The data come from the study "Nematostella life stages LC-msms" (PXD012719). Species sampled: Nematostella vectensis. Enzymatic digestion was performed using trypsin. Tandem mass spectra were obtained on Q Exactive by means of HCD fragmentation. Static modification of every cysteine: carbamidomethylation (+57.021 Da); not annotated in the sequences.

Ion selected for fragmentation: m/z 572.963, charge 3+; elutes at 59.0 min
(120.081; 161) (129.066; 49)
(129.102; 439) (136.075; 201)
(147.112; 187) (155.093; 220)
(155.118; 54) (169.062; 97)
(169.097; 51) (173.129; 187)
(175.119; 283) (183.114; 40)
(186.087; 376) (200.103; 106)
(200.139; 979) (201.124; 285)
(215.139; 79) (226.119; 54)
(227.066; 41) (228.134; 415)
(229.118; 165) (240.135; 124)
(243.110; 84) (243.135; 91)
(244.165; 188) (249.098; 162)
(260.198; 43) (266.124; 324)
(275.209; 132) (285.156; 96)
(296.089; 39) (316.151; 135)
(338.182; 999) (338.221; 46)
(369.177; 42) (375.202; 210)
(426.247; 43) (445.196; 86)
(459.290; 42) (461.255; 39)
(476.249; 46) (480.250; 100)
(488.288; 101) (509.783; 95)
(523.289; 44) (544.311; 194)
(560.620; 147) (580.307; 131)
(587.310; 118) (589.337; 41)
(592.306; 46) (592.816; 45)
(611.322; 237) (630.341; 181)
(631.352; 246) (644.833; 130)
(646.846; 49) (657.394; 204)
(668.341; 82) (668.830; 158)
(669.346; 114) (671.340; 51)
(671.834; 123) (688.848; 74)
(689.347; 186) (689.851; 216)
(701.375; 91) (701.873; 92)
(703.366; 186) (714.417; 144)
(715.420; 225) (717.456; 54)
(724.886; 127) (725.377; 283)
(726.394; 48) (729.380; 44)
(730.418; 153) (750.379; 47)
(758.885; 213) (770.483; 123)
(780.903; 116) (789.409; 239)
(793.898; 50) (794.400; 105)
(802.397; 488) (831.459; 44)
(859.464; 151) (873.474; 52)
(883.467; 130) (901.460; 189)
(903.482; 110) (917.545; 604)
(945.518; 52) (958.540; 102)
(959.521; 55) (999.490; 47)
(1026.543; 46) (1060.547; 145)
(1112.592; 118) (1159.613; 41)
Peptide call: SLDLDGNSILNDLATR, probability 90%
Modified residues: none
Formula: C71H121N21O28
Monoisotopic mass: 1715.8690 Da
Matched intensity: 12%
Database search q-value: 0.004
Neutral mass: 1715.867 Da
Stretches of unproven order: S1-L2, G6-L10, N11-T15
Peak assignments: 173.129 = a2, 175.119 = y1, 183.114 = b2-18, 201.124 = b2, 316.151 = b3, 587.310 = y11(2+), 644.833 = y12(2+), 671.340 = y6-18, 689.347 = y6, 701.375 = y13(2+), 701.873 = y13(2+) M+1, 750.379 = y14-17(2+), 758.885 = y14(2+)